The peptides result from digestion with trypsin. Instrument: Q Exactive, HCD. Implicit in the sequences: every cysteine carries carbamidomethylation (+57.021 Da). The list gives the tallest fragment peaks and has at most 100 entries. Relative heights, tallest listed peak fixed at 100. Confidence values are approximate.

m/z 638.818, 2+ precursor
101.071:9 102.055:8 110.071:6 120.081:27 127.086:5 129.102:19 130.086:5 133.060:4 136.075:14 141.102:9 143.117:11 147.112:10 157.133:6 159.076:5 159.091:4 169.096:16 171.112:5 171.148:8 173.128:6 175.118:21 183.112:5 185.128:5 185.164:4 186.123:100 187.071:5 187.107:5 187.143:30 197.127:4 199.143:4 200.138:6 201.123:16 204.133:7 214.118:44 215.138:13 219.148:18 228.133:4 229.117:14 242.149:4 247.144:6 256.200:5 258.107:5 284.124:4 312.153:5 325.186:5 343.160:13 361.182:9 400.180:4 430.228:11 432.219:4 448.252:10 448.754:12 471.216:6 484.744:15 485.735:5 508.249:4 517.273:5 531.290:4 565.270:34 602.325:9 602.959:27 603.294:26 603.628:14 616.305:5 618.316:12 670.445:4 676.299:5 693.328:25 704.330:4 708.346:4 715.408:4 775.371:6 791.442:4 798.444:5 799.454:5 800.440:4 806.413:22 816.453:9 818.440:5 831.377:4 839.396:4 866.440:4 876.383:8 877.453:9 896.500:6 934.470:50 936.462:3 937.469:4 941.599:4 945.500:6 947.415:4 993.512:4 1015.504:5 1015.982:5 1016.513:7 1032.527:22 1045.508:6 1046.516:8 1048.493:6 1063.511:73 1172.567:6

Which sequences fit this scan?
{"NVEGALQGFGER": 0.99}

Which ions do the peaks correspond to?
a2+ at 186.123 | y10+ at 1063.511 | y9+ at 934.470 | b2+ at 214.118 | y5+ at 565.270 | F immonium at 120.081 | y6+ at 693.328 | y7+ at 806.413 | y1+ at 175.118 | int VE-CO at 201.123 | int VE at 229.117 | b3+ at 343.160 | y8+ at 877.453 | y3+ at 361.182 | Q immonium at 101.071 | E immonium at 102.055 | y10-H2O+ M+1 at 1046.516 | y10-H2O+ at 1045.508 | int AL-CO at 157.133 | b5+ at 471.216 | int EG-CO at 159.076 | int EG at 187.071 | y6-NH3+ at 676.299 | int EGA at 258.107 | int AL at 185.128 | b4+ at 400.180 | y4+ at 508.249 | int LQ at 242.149

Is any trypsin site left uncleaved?
No, none.

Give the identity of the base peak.
The peak at m/z 186.123 is a2+: the first 2 residues (NV), charge 1+, minus CO.

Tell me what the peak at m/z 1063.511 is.
mz=1063.511; ion=y10+; description=the last 10 residues (EGALQGFGER), charge 1+